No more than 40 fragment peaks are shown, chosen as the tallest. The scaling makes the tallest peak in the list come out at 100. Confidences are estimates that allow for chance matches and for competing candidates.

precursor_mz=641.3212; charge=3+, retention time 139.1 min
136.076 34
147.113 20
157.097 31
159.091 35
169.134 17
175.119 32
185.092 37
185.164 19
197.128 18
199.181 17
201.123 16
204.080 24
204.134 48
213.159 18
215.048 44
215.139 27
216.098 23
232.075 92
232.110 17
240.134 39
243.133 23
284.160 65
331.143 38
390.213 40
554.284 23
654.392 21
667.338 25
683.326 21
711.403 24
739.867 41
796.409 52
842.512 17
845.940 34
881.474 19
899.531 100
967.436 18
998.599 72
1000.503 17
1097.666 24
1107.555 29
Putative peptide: AC[Carbamidomethyl]VLLEEPDRYSVWGK 0.99
Theoretical neutral mass: 1920.9404 Da | Bonds covered: 8 of 15 | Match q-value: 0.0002 | Protein match: Uncharacterized protein (Osc7112_4218, K9VKT5) | Position in protein: 61-76 | Neutral mass: 1920.942 Da | Order taken from the database: A1-C2, P8-V13
What each peak is: 147.113 is y1, 204.134 is y2, 390.213 is y3, 1107.555 is y9, 554.284 is y9++, 683.326 is y11++, 739.867 is y12++, 796.409 is y13++, 845.940 is y14++, 232.075 is b2, 331.143 is b3, 204.080 is a2, 185.164 is internal-VL-CO, 213.159 is internal-VL, 215.139 is internal-LE-CO, 243.133 is internal-LE, 136.076 is imm(Y), 159.091 is imm(W)
Likely interfering peptide: SPVVGNDVIILR/2 at m/z 641.38, with 175.119 is y1, 185.092 is b2, 284.160 is b3, 842.512 is y7, 881.474 is b9, 899.531 is y8, 998.599 is y9, 1097.666 is y10

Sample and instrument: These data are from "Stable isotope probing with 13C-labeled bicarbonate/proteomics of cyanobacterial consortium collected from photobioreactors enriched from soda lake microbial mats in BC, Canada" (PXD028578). The analysed material came from Phormidium sp. OSCR. Sample details: material: cell pellet; treatment: 13C-bicarbonate (2% 13C); setting: stirred photobioreactor, 16:8 h light:dark. Peptides were produced with trypsin as the protease. Instrument: Q Exactive (fragmentation by HCD).